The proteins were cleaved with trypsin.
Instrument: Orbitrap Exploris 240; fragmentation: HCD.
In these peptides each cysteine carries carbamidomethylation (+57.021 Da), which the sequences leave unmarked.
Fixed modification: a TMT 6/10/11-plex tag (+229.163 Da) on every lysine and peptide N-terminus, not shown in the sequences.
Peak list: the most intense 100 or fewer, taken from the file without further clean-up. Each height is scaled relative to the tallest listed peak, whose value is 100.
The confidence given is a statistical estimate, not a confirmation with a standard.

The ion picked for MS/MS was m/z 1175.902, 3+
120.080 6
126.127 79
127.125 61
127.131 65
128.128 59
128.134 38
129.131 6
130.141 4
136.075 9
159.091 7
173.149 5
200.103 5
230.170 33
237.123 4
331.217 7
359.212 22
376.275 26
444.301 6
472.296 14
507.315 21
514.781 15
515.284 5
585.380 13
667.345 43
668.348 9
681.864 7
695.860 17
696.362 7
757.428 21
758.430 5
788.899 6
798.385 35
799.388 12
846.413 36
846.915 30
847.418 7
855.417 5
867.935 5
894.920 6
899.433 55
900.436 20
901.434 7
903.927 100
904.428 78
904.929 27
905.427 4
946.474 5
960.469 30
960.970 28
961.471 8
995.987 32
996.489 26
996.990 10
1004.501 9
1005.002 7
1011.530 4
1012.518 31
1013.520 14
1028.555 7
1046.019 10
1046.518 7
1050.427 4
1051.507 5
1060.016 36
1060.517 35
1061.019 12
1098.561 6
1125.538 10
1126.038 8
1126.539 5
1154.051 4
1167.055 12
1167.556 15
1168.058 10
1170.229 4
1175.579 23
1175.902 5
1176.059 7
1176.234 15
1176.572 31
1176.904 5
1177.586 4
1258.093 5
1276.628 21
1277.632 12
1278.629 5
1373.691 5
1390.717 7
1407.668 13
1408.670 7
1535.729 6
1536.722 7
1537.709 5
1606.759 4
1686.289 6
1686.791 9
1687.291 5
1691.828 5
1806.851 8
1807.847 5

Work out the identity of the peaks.
ion	m/z
y1+ +K	376.275
y2+ +M	507.315
y3+ +C	667.345
y4+ +M	798.385
y5+ +T	899.433
y6+ +L	1012.518
y8+ +TY	1276.628
y9+ +M	1407.668
y10+ +Q	1535.729
y11+ +A	1606.759
b1+ +E	359.212
b2+ +I	472.296
b3+ +L	585.380
b5+ +GD	757.428
b7+ +RD	1028.555
b7++	514.781
b10+ +SFQ	1390.717
b10++	695.860
b11++ +W	788.899
b12+ +D	1691.828
b12++	846.413
b13+ +D	1806.851
b13++	903.927
b14++ +L	960.469
b15++ +A	995.987
b16++ +Q	1060.016
b17++ +M	1125.538
b7-NH3+	1011.530
b8-NH3+	1098.561
b10-NH3+	1373.691
b13-H2O++	894.920
b16-NH3++	1051.507
b18-H2O++	1167.055
a1+	331.217
a2+	444.301
prec+++	1175.902
internal-AQ	200.103
F immonium	120.080
Y immonium	136.075
W immonium	159.091
cleaved tag	230.170
reporter ion	126.127
reporter ion	127.125
reporter ion	127.131
reporter ion	128.128
reporter ion	128.134
reporter ion	129.131
reporter ion	130.141
b7++ isotope	515.284
y3+ isotope	668.348
b10++ isotope	696.362
b5+ isotope	758.430
y4+ isotope	799.388
b12++ isotope	846.915
b12++ 2nd isotope	847.418
y5+ isotope	900.436
y5+ 2nd isotope	901.434
b13++ isotope	904.428
b13++ 2nd isotope	904.929
b13++ 3rd isotope	905.427
b14++ isotope	960.970
b14++ 2nd isotope	961.471
b15++ isotope	996.489
b15++ 2nd isotope	996.990
y6+ isotope	1013.520
b16++ isotope	1060.517
b16++ 2nd isotope	1061.019
b17++ isotope	1126.038
b17++ 2nd isotope	1126.539
b18-H2O++ isotope	1167.556
b18-H2O++ 2nd isotope	1168.058
prec+++ isotope	1176.234
prec+++ 2nd isotope	1176.572
prec+++ 3rd isotope	1176.904
y8+ isotope	1277.632
y8+ 2nd isotope	1278.629
y9+ isotope	1408.670
y10+ isotope	1536.722
b13+ isotope	1807.847

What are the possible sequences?
EILGDRDSFQWDDLAQMTYLTMCMK
How sure: 99%

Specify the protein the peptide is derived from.
Cytochrome P450 4B1 (Cyp4b1, Q64462), residues 347 to 371.

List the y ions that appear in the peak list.
y1, y2, y3, y4, y5, y6, y8, y9, y10 and y11.

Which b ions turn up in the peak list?
b1, b2, b3, b5, b7, b10, b11, b12, b13, b14, b15, b16 and b17.